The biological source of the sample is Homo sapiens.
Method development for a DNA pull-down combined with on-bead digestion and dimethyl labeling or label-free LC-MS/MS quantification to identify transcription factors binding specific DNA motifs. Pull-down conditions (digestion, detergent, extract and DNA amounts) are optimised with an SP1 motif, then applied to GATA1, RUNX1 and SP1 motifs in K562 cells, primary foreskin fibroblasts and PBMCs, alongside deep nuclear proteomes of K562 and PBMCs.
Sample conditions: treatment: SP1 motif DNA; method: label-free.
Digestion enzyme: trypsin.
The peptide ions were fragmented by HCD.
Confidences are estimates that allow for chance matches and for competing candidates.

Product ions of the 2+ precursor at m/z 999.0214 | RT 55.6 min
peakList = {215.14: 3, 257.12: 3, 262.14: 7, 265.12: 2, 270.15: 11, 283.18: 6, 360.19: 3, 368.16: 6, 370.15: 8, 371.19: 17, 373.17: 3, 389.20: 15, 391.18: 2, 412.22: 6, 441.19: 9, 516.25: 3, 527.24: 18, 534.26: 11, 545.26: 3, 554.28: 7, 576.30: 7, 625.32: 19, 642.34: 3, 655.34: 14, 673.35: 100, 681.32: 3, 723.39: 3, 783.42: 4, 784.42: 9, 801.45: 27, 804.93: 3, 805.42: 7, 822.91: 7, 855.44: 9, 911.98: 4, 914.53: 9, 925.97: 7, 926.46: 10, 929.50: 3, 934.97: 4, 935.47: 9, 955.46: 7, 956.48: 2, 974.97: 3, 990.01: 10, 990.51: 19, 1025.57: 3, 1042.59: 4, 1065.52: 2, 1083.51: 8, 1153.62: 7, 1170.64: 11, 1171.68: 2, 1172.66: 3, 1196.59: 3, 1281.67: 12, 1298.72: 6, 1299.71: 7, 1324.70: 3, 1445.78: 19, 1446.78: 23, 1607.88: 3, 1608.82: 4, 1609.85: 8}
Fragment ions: 262.14 [y2], 391.18 [y3], 576.30 [y5], 673.35 [y6], 801.45 [y7], 914.53 [y8], 1042.59 [y9], 1170.64 [y10], 1298.72 [y11], 1445.78 [y12], 723.39 [y12^2+], 1608.82 [y13], 804.93 [y13^2+], 855.44 [y14^2+], 911.98 [y15^2+], 389.20 [b4], 955.46 [b8], 1083.51 [b9], 1196.59 [b10], 1324.70 [b11], 925.97 [b16^2+], 373.17 [y3-18], 655.34 [y6-18], 784.42 [y7-17], 1025.57 [y9-17], 1153.62 [y10-17], 1281.67 [y11-17], 270.15 [b3-18], 371.19 [b4-18], 534.26 [b5-18], 681.32 [b6-18], 990.01 [parent-18^2+], 990.51 [parent-17^2+], 215.14 [internal-LT], 257.12 [internal-QQ], 265.12 [internal-TY], 283.18 [internal-KPG], 412.22 [internal-PGKE], 527.24 [internal-PGKED], 926.46 [b16^2+ isotope], 1446.78 [y12 isotope]
Ranked matches:
1) SSLTYFQQQLKPGKEDK: 99%
Mods: none | Calculated mass: 1996.0266 Da | Precursor error: +0.8 ppm | Intensity explained: 78% | Residues the ladder does not order: G13-K14